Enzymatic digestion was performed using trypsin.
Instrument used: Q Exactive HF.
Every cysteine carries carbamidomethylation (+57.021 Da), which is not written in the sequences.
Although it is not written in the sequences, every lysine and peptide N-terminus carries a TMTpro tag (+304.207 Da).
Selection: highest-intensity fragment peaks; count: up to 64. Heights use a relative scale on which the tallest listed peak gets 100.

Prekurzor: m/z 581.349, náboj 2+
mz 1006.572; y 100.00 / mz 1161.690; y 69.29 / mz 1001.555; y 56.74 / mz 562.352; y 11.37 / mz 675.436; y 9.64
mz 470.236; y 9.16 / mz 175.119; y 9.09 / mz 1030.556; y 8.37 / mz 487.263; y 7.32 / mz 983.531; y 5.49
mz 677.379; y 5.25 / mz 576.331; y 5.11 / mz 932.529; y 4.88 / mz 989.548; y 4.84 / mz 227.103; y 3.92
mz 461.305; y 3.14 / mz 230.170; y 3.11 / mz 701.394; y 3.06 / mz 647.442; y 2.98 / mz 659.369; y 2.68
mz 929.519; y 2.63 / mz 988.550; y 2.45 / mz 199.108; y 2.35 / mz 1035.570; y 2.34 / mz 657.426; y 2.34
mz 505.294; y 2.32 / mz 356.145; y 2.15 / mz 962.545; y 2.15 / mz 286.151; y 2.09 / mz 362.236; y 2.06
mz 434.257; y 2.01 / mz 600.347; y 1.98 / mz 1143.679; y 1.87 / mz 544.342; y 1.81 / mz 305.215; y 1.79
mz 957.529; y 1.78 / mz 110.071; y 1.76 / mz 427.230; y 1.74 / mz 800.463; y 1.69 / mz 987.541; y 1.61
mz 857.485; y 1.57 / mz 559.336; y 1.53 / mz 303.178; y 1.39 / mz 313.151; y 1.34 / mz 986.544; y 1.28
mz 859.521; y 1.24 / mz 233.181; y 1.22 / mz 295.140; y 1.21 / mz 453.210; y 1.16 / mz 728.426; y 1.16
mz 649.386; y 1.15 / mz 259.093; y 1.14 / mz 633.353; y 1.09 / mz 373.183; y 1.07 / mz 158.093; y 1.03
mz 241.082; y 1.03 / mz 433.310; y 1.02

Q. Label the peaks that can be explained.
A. y1 = 175.119, y2 = 303.178, y4 = 487.263, y5 = 600.347, y6 = 701.394, y7 = 800.463, b1 = 362.236, b2 = 461.305, b3 = 562.352, b4 = 675.436, b6 = 859.521, y1-NH3 = 158.093, y2-NH3 = 286.151, y3-NH3 = 373.183, y4-NH3 = 470.236, b3-H2O = 544.342, b4-H2O = 657.426, a2 = 433.310, a4 = 647.442, precursor = 1161.690, intact tag = 305.215

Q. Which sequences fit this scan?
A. GVTIPSQR
Estimated probability: 0.99

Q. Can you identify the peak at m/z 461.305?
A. At m/z 461.305 the ion is b2, which denotes the first 2 residues (GV), charge 1+.